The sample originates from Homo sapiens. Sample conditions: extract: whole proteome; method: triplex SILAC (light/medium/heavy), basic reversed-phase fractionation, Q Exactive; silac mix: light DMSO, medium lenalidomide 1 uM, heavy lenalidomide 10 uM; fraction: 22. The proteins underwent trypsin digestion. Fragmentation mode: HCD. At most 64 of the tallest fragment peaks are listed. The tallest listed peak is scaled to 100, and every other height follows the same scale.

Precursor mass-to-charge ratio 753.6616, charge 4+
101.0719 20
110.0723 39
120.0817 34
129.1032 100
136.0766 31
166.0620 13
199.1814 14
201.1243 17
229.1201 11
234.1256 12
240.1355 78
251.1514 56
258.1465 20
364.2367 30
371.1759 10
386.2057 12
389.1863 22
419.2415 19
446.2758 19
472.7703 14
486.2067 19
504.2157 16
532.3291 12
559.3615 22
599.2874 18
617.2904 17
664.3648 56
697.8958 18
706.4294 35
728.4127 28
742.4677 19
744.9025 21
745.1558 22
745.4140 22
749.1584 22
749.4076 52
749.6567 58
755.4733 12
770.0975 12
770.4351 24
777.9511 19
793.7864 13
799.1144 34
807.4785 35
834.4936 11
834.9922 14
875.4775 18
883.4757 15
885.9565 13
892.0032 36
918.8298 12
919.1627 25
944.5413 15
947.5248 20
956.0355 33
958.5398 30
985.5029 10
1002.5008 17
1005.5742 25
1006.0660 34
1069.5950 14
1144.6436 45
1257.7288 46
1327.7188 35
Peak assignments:
101.0719,Q immonium
110.0723,H immonium
120.0817,F immonium
201.1243,internal IS
229.1201,internal DI
240.1355,b2-H2O
258.1465,b2
371.1759,b3-H2O
386.2057,internal SGLQ
389.1863,b3
446.2758,y4
472.7703,y8++
486.2067,b4-H2O
504.2157,b4
559.3615,y5
599.2874,b5-H2O
664.3648,y12++
706.4294,y6
728.4127,y13++
749.1584,precursor-H2O++++
749.4076,precursor-NH3++++
749.6567,precursor-NH3++++ isotope
770.0975,y21+++
770.4351,y21+++ isotope
777.9511,y14++
799.1144,y22+++
807.4785,y7
834.4936,y15++
834.9922,y15++ isotope
892.0032,y16++
918.8298,y25+++
919.1627,y25+++ isotope
944.5413,y8
947.5248,y17-NH3++
956.0355,y17++
1002.5008,b9
1005.5742,y18++
1069.5950,y19++
1327.7188,y12
First choice: EKMDISGLQVQDIVKPNTAHTFIITGR, 99%
Modified residues: none | Theoretical neutral mass: 3010.5910 Da | Mass error: +8.7 ppm | From protein: FYVE, RhoGEF and PH domain-containing protein 3 (FGD3, Q5JSP0) | Protein's organism: Homo sapiens